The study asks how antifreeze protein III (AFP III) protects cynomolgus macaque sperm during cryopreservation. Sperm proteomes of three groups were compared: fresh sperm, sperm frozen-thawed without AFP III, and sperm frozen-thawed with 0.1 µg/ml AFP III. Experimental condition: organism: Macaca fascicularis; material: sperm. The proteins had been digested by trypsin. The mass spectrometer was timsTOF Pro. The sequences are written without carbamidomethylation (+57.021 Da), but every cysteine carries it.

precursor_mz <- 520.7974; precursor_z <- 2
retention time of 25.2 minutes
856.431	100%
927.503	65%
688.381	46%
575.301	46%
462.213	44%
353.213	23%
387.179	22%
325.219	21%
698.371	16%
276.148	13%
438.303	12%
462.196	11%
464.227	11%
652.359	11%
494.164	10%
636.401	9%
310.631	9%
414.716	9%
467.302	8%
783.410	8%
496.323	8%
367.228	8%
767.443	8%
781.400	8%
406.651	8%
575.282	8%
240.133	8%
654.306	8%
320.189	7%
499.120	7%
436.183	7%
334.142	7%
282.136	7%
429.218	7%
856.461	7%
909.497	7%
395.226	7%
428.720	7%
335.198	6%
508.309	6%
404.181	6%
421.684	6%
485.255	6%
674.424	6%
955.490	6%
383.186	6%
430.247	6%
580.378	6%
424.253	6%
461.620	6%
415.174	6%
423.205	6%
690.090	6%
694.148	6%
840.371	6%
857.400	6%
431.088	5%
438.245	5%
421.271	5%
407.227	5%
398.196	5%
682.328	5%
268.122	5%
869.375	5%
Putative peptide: LVS(-h2o)ALIGEEK (prob. 85%)
Formula: C47H81N11O15 | Calculated mass: 1039.5914 Da | Error: -10.7 ppm | Explained intensity: 42% | Bond coverage: 7 of 9 | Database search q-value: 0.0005 | Observed mass: 1039.580 Da | Order not fixed by the main ion series: S3-A4, E9-K10
Fragment assignments:
856.431	100% (unknown)
927.503	65% (y9)
688.381	46% (y6)
575.301	46% (y5)
462.213	44% (y4)
353.213	23% (b4)
387.179	22% (y3-H2O)
325.219	21% (a4)
698.371	16% (unknown)
276.148	13% (y2)
438.303	12% (unknown)
462.196	11% (unknown)
464.227	11% (unknown)
652.359	11% (unknown)
494.164	10% (unknown)
636.401	9% (b7)
310.631	9% (unknown)
414.716	9% (y8++)
467.302	8% (unknown)
783.410	8% (unknown)
496.323	8% (unknown)
367.228	8% (int S(-h2o)ALI)
767.443	8% (unknown)
781.400	8% (unknown)
406.651	8% (unknown)
575.282	8% (unknown)
240.133	8% (int VS(-h2o)A)
654.306	8% (unknown)
320.189	7% (unknown)
499.120	7% (unknown)
436.183	7% (unknown)
334.142	7% (unknown)
282.136	7% (unknown)
429.218	7% (unknown)
856.461	7% (unknown)
909.497	7% (y9-H2O)
395.226	7% (unknown)
428.720	7% (unknown)
335.198	6% (b4-H2O)
508.309	6% (unknown)
404.181	6% (unknown)
421.684	6% (unknown)
485.255	6% (unknown)
674.424	6% (unknown)
955.490	6% (unknown)
383.186	6% (unknown)
430.247	6% (unknown)
580.378	6% (unknown)
424.253	6% (unknown)
461.620	6% (unknown)
415.174	6% (unknown)
423.205	6% (unknown)
690.090	6% (unknown)
694.148	6% (unknown)
840.371	6% (unknown)
857.400	6% (unknown)
431.088	5% (unknown)
438.245	5% (unknown)
421.271	5% (unknown)
407.227	5% (unknown)
398.196	5% (unknown)
682.328	5% (unknown)
268.122	5% (unknown)
869.375	5% (unknown)